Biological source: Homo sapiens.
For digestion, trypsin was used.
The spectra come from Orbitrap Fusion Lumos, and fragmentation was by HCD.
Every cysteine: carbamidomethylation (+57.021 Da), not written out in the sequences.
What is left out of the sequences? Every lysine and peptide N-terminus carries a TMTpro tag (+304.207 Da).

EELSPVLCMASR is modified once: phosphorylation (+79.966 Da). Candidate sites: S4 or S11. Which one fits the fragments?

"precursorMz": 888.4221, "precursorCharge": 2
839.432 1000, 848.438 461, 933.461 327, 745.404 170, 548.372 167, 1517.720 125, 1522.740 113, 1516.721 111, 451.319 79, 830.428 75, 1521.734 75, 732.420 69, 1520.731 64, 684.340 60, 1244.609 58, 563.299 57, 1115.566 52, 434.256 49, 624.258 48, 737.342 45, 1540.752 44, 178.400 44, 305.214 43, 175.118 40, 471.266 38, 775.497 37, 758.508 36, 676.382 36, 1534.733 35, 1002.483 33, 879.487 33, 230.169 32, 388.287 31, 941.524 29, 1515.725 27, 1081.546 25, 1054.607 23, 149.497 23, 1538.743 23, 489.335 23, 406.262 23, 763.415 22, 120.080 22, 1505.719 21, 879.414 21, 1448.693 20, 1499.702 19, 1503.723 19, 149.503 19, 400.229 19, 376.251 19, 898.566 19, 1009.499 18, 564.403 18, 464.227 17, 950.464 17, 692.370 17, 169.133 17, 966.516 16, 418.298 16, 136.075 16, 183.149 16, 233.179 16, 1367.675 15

The residue carrying it is S4: EELS(ph)PVLCMASR. It is S4, and not S11, that fits y5 at 624.258, y6 at 737.342 and y8 at 933.461.

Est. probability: 0.99
Annotation:
m/z 175.118: y1
m/z 305.214: intact tag
m/z 406.262: a1
m/z 434.256: b1
m/z 464.227: y4
m/z 563.299: b2
m/z 624.258: y5
m/z 676.382: b3
m/z 737.342: y6
m/z 745.404: b4-H3PO4
m/z 839.432: precursor-H3PO4++
m/z 879.414: precursor-H2O++
m/z 933.461: y8
m/z 941.524: b6-H3PO4
m/z 1002.483: y9-H3PO4
m/z 1054.607: b7-H3PO4
m/z 1115.566: y10-H3PO4
m/z 1244.609: y11-H3PO4